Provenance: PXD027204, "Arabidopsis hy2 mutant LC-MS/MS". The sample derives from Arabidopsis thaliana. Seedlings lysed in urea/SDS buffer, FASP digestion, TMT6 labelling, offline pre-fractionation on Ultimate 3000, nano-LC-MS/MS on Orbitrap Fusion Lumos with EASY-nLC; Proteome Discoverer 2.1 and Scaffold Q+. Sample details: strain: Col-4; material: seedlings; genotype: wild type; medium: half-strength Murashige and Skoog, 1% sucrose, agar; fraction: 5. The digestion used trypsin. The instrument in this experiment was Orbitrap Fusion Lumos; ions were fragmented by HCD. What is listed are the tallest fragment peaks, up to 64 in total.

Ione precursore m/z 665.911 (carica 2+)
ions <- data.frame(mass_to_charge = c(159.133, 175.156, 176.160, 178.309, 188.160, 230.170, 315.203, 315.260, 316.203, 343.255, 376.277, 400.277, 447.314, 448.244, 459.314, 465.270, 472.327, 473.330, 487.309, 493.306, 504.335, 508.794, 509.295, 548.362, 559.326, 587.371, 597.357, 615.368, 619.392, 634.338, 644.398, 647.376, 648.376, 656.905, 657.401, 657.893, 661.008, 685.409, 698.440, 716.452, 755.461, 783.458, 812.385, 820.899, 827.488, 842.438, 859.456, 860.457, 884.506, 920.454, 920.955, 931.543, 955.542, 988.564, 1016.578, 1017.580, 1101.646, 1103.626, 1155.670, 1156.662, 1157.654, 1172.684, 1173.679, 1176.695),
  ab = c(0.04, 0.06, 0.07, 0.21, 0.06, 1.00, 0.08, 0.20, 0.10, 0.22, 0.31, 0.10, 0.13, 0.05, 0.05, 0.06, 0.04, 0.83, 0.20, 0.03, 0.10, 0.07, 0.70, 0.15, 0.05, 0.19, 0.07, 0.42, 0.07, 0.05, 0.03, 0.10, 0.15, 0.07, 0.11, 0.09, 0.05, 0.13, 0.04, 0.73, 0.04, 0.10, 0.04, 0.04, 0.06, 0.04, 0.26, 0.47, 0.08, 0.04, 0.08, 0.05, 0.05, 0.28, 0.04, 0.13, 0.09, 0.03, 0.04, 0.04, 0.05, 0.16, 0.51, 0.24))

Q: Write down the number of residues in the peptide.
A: Number of residues: 9.

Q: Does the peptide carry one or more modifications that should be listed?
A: Yes (a TMT 6/10/11-plex tag on the N-terminus and a TMT 6/10/11-plex tag on K9).

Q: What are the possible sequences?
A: [+229.1629]-IGSQPATAK[+229.1629], 0.99

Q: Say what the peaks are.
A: 230.170: tag ion, 315.260: a1, 343.255: b1, 376.277: y1, 400.277: b2, 447.314: y2, 459.314: a3, 487.309: b3, 548.362: y3, 587.371: a4, 597.357: b4-H2O, 615.368: b4, 656.905: precursor-H2O 2+, 657.401: precursor-NH3 2+, 698.440: y5-H2O, 716.452: y5, 755.461: a6, 783.458: b6, 827.488: y6-NH3, 884.506: b7, 931.543: y7, 955.542: b8, 988.564: y8

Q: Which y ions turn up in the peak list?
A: y1, y2, y3, y5, y7 and y8.

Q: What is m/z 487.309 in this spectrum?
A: m/z 487.309 is labelled b3, which refers to the first 3 residues (IGS), charge 1+.

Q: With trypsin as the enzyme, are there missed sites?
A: The peptide contains none.